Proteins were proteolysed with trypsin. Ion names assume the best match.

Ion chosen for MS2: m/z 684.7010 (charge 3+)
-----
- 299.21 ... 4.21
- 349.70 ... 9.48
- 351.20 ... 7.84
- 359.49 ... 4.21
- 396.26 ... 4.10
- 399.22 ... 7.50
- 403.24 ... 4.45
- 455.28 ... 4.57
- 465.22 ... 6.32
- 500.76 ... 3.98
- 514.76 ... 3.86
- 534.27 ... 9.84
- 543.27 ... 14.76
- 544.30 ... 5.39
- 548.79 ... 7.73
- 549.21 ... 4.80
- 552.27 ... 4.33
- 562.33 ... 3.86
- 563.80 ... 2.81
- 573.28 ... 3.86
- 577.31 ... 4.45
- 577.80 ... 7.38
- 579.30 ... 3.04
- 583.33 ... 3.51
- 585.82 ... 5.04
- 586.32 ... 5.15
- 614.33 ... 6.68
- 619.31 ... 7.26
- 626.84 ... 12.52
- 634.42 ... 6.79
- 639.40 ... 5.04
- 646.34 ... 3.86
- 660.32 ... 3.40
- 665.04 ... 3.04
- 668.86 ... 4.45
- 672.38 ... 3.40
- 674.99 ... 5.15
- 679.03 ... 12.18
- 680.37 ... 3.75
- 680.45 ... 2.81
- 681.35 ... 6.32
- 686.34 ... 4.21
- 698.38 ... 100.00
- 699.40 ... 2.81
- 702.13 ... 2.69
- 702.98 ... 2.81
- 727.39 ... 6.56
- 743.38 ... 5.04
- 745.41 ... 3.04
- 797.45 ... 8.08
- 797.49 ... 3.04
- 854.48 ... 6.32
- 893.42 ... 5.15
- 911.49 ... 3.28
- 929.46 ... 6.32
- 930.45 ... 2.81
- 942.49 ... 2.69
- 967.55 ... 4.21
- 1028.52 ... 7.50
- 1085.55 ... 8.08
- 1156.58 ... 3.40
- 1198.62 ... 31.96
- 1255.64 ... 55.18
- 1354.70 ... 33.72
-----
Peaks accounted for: y5 at 544.30, y7 +PG at 698.38, y7²⁺ at 349.70, y8 +V at 797.45, y8²⁺ at 399.22, y9 +G at 854.48, y10 +I at 967.55, y12²⁺ +VG at 562.33, b7 at 743.38, b9 +EG at 929.46, b9²⁺ at 465.22, b10 +V at 1028.52, b10²⁺ at 514.76, b11 +G at 1085.55, b11²⁺ at 543.27, b12 +I at 1198.62, b13 +G at 1255.64, b14 +V at 1354.70, y6-H2O at 583.33, y7-H2O at 680.37, y7-NH3 at 681.35, b11-H2O²⁺ at 534.27, b13-H2O²⁺ at 619.31, b14-H2O²⁺ at 668.86, prec-NH3³⁺ at 679.03
Proposed peptide: GISKEEVEGVGIGVPGPVNSK (strong, 90%)
Chemical formula: C89H150N24O31
Precursor error: -4.2 ppm
Explained intensity: 67%
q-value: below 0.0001